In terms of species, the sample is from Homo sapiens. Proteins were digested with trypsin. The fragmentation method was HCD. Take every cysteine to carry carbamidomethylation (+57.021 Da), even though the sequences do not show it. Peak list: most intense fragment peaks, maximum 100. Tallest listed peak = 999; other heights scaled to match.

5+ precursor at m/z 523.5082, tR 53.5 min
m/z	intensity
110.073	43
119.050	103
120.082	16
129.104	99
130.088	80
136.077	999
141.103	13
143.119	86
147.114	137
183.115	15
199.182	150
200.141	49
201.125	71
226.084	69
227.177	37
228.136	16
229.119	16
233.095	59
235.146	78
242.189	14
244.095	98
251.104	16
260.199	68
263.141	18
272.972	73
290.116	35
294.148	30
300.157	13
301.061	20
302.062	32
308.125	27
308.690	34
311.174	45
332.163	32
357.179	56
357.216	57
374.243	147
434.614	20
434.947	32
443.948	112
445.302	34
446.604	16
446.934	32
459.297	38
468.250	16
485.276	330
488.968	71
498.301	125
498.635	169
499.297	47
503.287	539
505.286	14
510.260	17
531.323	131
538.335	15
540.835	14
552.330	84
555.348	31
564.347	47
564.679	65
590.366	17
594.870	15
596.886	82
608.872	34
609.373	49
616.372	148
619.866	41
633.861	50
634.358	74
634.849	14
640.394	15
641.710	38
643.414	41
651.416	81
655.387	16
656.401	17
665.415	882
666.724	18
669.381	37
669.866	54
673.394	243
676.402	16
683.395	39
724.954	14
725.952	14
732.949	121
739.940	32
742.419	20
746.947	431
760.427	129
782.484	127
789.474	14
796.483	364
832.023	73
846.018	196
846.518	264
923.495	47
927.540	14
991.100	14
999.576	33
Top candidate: LLADLARRLGLHYVVYSGLENIK
Estimated probability: 0.99
Runners-up: n/a
Theoretical neutral mass: 2612.4802 Da; Bonds covered: 13 of 22; Protein: NmrA-like family domain-containing protein 1 (NMRAL1, Q9HBL8); Measured neutral mass: 2612.505 Da; Stretches of unproven order: A3-L11
Ions assigned:
136.08: imm Y
665.42: b12²⁺
503.29: y4
746.95: b13²⁺
796.48: b14²⁺
485.28: y4-H2O
846.52: b15²⁺+i
673.39: y6
846.02: b15²⁺
498.64: b13³⁺+i
199.18: a2
616.37: y5
374.24: y3
147.11: y1
531.32: b14³⁺
760.43: y7
498.30: b13³⁺
443.95: b12³⁺
129.10: y1-H2O
244.10: EN internal
596.89: b11²⁺
130.09: y1-NH3
235.15: YV-CO internal
201.13: DL-CO internal
226.08: EN-H2O internal
260.20: y2
564.68: b15³⁺+i
233.10: YS-H2O internal
357.22: y3-NH3
357.18: LEN internal
200.14: NI-CO internal
564.35: b15³⁺
923.50: y8
110.07: imm H
227.18: b2
290.12: YSG-H2O internal
308.69: y5²⁺
999.58: b18²⁺
308.13: YSG internal
742.42: y7-H2O
666.72: b18³⁺
263.14: YV internal
229.12: DL internal
228.14: NI internal
251.10: YS internal
655.39: y6-H2O
242.19: y2-H2O
300.16: LAD internal